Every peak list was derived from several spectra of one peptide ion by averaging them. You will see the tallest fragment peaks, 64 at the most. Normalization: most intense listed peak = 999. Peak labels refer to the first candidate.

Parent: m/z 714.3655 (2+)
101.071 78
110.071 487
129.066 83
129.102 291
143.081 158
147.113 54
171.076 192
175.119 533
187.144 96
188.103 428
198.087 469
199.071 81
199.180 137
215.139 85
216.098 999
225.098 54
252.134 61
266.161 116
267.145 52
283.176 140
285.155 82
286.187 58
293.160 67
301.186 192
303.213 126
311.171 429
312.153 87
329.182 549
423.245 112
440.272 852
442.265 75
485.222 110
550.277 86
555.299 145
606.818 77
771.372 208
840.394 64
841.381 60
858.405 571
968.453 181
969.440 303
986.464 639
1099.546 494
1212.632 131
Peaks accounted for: y1 175.119, y2 303.213, y3 440.272, y4 555.299, y6 771.372, y7 858.405, y8 986.464, y9 1099.546, y9++ 550.277, y10 1212.632, y10++ 606.818, b2 216.098, b3 329.182, b4 442.265, y2-NH3 286.187, y3-NH3 423.245, y7-H2O 840.394, y7-NH3 841.381, y8-H2O 968.453, y8-NH3 969.440, y8-NH3++ 485.222, b2-H2O 198.087, b2-NH3 199.071, b3-H2O 311.171, b3-NH3 312.153, a2 188.103, a3 301.186, internal TL-CO 187.144, internal TL 215.139, internal HK 266.161, imm(Q) 101.071, imm(H) 110.071
Peptide matches: {"NTLIQSSEDHKR": "99%"}
Molecular formula: C58H98N20O22; Calculated monoisotopic mass: 1426.7165 Da; Intensity explained: 87%; Bonds covered: 9 of 11

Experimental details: Derived from Escherichia coli. The spectra were recorded with HCD fragmentation.